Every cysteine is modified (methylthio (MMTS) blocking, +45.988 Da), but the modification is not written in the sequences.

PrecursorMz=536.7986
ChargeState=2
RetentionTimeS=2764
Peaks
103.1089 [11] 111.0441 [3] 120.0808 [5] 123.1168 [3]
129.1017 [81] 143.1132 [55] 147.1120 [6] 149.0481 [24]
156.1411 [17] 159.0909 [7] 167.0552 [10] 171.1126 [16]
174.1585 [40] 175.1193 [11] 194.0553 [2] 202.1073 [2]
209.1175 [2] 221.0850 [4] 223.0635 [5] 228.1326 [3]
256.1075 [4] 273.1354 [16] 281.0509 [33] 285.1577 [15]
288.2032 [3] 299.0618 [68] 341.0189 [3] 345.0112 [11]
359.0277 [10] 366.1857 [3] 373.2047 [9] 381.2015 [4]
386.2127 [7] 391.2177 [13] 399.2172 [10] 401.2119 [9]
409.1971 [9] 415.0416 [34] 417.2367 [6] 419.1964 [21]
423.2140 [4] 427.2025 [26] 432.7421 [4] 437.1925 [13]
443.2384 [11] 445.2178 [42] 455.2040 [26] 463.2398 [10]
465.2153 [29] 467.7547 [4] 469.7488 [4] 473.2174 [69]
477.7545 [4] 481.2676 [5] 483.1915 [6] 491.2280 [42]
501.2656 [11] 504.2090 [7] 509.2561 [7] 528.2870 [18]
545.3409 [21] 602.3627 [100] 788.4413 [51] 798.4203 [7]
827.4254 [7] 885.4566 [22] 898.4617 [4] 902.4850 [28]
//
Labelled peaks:
175.1193,y1
288.2032,y2
545.3409,y5
602.3627,y6
788.4413,y7
902.4850,y8
171.1126,b2
285.1577,b3
386.2127,y7-NH3++
885.4566,y8-NH3
528.2870,precursor-NH3++
159.0909,imm(W)
Candidate: GLNWGGSLIR (99%)
PTMs: none
Monoisotopic mass: 1071.5825 Da
Precursor mass error: +0.1 ppm
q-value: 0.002
Precursor neutral mass: 1071.583 Da

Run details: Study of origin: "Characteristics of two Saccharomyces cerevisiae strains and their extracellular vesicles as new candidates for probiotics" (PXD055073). The sample is from Saccharomyces cerevisiae. Conditions of this sample: material: extracellular vesicles. The digest was prepared with trypsin. Mass spectrometer used: Q Exactive.